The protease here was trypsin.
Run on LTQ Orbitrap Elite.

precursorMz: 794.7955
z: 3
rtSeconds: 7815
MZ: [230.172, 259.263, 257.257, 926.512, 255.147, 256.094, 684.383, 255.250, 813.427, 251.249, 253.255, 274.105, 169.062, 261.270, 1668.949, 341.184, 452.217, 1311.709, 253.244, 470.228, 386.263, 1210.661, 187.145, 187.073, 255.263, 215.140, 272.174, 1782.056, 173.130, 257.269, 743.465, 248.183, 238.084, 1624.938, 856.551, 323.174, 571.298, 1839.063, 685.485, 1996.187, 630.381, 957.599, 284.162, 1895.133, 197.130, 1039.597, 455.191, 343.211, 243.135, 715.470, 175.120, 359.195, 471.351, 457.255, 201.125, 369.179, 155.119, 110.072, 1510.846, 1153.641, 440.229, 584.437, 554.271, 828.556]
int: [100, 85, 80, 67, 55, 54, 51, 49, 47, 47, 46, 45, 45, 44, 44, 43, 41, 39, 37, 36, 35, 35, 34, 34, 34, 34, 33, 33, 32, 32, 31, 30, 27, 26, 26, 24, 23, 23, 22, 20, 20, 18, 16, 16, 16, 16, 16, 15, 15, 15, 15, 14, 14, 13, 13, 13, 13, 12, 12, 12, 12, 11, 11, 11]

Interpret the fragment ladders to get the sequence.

A neutral mass of 2381.365 Da follows from the precursor at m/z 794.7955 with charge 3+.

y series, C-terminal residue first, counted from water plus a proton (19.018):
y1 175.120: +156.102 = R
y2 272.174: +97.054 = P
y3 343.211: +71.037 = A
y4 457.255: +114.044 = N
y5 571.298: +114.043 = N
y6 684.383: +113.085 = L/I
y7 813.427: +129.044 = E
y8 926.512: +113.085 = L/I
y9 1039.597: +113.085 = L/I
y10 1153.641: +114.044 = N
y11 1210.661: +57.020 = G
y12 1311.709: +101.048 = T
y14 1782.056: +470.347 = a mass that would fit K(+229.16) + L/I
y15 1895.133: +113.077 = L/I
y16 1996.187: +101.054 = T
Intact peptide (MH+) less the final y ion: 386.18 = residues left unassigned

Reading the b ions from the N-terminus, with a proton (1.007) as the start:
b? 187.073: +186.066 = a mass that would fit W, or A + D, or E + G
b? 274.105: +87.032 = S

Between the cleavages of b 274.105 and y 1996.187, by the precursor mass: 113.09 = L/I

So far the sequence reads <186.066>SLTL<470.347>TGNLLELNNAPR, with masses in place of the unread parts. L stands for leucine or isoleucine, which have the same mass.

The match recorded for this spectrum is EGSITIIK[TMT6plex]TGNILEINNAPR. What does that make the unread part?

186.066 = EG (calculated 186.064)
470.347 = IK[TMT6plex] (calculated 470.342)
Peptide mass: 2381.348 Da (calculated).

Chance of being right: 99%
Peak labels:
ion	m/z
y1	175.120
y2	272.174
y3	343.211
y4	457.255
y5	571.298
y6	684.383
y7	813.427
y8	926.512
y9	1039.597
y10	1153.641
y11	1210.661
y12	1311.709
y14	1782.056
y15	1895.133
y16	1996.187
b2	187.073
b3	274.105
y2-NH3	255.147
y4-NH3	440.229
y5-NH3	554.271
b2-H2O	169.062
b3-H2O	256.094
b4-H2O	369.179
b5-H2O	470.228
GSIT internal	359.195
IIK[TMT6plex] internal	584.437
K[TMT6plex]TGN internal	630.381
TIIK[TMT6plex] internal	685.485
tag ion	230.172